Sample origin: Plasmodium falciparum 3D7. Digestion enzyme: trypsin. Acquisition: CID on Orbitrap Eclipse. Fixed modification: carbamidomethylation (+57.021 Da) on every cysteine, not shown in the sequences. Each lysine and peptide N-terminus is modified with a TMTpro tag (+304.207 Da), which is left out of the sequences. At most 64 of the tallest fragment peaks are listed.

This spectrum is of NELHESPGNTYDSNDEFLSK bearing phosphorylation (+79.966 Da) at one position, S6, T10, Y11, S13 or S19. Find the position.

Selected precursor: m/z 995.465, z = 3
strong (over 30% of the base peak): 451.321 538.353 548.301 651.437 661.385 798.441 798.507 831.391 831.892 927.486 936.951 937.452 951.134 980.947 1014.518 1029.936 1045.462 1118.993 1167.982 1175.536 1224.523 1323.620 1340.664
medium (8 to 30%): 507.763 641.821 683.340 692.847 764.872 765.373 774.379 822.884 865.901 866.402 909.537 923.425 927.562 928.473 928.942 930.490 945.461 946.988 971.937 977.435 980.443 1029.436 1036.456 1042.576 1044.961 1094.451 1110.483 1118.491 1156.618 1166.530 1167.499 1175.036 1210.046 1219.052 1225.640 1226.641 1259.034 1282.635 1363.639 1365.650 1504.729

b12++ at 831.391 and y8 at 1323.620 can be matched with the modification on S13, but not with it on Y11. Evidence: b12++ at 831.391 and y8 at 1323.620. Fits S13. Does not fit T10. y2 at 538.353, y3 at 651.437 and y4 at 798.507 can be explained by S13 but not by S19. S13 bears the modification, and the peptide is NELHESPGNTYDS[Phospho]NDEFLSK.

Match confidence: 0.95
Peak assignments: [(451.321, "y1"), (538.353, "y2"), (651.437, "y3"), (798.507, "y4"), (1042.576, "y6"), (1156.618, "y7"), (1323.620, "y8"), (1219.052, "y18++"), (548.301, "b2"), (661.385, "b3"), (798.441, "b4"), (927.486, "b5"), (1014.518, "b6"), (507.763, "b6++"), (1282.635, "b9"), (641.821, "b9++"), (831.391, "b12++"), (909.537, "y5-H2O"), (1225.640, "y8-H3PO4"), (1340.664, "y9-H3PO4"), (936.951, "y14-H3PO4++"), (977.435, "y14-NH3++"), (1210.046, "y18-H2O++"), (683.340, "b10-H2O++"), (764.872, "b11-H2O++"), (822.884, "b12-NH3++"), (865.901, "b13-H3PO4++"), (980.443, "b15-H3PO4++"), (1044.961, "b16-H3PO4++"), (1118.491, "b17-H3PO4++"), (1175.036, "b18-H3PO4++"), (1259.034, "b19-NH3++"), (765.373, "b11-H2O++ isotope"), (831.892, "b12++ isotope"), (866.402, "b13-H3PO4++ isotope"), (937.452, "y14-H3PO4++ isotope"), (980.947, "b15-H3PO4++ isotope"), (1045.462, "b16-H3PO4++ isotope"), (1175.536, "b18-H3PO4++ isotope"), (1226.641, "y8-H3PO4 isotope")]